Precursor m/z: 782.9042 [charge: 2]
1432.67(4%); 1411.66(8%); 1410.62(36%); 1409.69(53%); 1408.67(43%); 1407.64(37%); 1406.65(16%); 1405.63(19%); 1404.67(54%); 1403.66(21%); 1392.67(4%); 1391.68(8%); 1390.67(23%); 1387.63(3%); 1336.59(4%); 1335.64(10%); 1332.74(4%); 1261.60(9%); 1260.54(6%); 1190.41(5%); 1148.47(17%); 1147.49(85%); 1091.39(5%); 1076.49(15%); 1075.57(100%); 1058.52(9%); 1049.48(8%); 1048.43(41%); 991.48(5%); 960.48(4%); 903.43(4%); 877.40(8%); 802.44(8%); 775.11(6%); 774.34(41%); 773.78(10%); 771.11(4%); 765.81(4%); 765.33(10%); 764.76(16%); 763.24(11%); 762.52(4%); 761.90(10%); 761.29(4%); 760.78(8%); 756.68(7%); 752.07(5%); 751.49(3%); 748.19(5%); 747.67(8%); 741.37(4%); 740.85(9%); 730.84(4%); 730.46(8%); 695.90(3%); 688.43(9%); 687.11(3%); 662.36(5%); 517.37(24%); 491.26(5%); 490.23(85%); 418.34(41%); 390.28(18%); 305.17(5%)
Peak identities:
  490.23 y3
  662.36 y5
  763.24 y6
  877.40 y7
  991.48 y8
  1048.43 y9
  1147.49 y10
  418.34 b1
  517.37 b2
  688.43 b4
  802.44 b5
  903.43 b6
  960.48 b7
  1075.57 b8
  1261.60 b9
  1390.67 b10
  1058.52 b8-NH3
  390.28 a1
  774.34 prec-H2O++
  491.26 y3 iso1
  1049.48 y9 iso1
  1076.49 b8 iso1
  1148.47 y10 iso1
  1391.68 b10 iso1
Peptide matches:
- (+304.21)-IVGNNTGDWER, 99%
Modified residues: a TMTpro tag on the N-terminus | Explained intensity: 55% | From protein: Lipoprotein (KY5_0159c, A0A291Q0Z9) | Species: Streptomyces formicae | Cleavage: one end was not made by the enzyme

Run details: The sample originates from Streptomyces formicae. Recorded for this sample: material: whole-cell biomass; medium: SFM agar; time: 5 days growth. The protease used was trypsin. Setup: Orbitrap Eclipse, CID. Fragment masses are of low resolution, good to about 0.5 m/z.